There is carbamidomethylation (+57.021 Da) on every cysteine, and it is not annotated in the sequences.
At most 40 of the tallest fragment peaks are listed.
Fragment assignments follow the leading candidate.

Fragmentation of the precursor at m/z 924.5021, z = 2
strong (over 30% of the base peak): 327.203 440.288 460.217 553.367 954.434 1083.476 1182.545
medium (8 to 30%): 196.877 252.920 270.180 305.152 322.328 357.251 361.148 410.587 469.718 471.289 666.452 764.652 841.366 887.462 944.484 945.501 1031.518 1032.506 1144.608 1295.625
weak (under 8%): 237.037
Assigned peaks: y9 = 954.43, y10 = 1083.48, y11 = 1182.55, y12 = 1295.63, b2 = 270.18, b3 = 327.20, b4 = 440.29, b5 = 553.37, b6 = 666.45
Sequence: [+43.0058]-ILGLILVEPCGATSSFK
Est. probability: 0.40
Could also be: anything else (confidence 0.60)

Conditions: Biological source: Nematostella vectensis. The proteins were cleaved with trypsin. Data acquired on Q Exactive. Charge deconvolution was applied to those fragments whose charge was readable.